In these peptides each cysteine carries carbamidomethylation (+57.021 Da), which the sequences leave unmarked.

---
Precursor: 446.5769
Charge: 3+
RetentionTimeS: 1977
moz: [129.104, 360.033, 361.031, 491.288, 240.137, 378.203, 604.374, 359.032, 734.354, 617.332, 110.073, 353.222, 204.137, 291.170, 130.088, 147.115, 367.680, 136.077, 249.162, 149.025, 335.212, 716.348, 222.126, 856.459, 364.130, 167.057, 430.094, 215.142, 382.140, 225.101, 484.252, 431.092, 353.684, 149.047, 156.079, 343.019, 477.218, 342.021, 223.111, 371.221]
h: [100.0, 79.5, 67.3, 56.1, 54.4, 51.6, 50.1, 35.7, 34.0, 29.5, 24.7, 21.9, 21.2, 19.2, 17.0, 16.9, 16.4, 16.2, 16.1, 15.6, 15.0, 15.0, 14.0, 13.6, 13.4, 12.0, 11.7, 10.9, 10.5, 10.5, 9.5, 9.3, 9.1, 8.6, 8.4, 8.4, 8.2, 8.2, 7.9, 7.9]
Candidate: (-17.03)-QKIEDHLLSSGK - 0.99
Modifications: cyclisation to pyroglutamate on the N-terminus
Chemical formula: C58H96N16O20
Calculated mass: 1336.6987 Da
Intensity explained: 62%
Bonds covered: 10 of 11
Species: Homo sapiens
Measured neutral mass: 1336.709 Da
Assigned peaks: 110.073 is H immonium, 129.104 is y1-H2O, 130.088 is y1-NH3, 147.115 is y1, 204.137 is y2, 222.126 is b2-H2O, 223.111 is b2-NH3, 240.137 is b2, 291.170 is y3, 335.212 is b3-H2O, 353.222 is b3, 364.130 is int(EDH-H2O), 367.680 is b6 2+, 371.221 is y7 2+, 378.203 is y4, 382.140 is int(EDH), 484.252 is y9-H2O 2+, 491.288 is y5, 604.374 is y6, 716.348 is b6-H2O, 734.354 is b6, 856.459 is y8

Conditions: This one is from Homo sapiens. Protease for the digest: trypsin. Fragmented by HCD.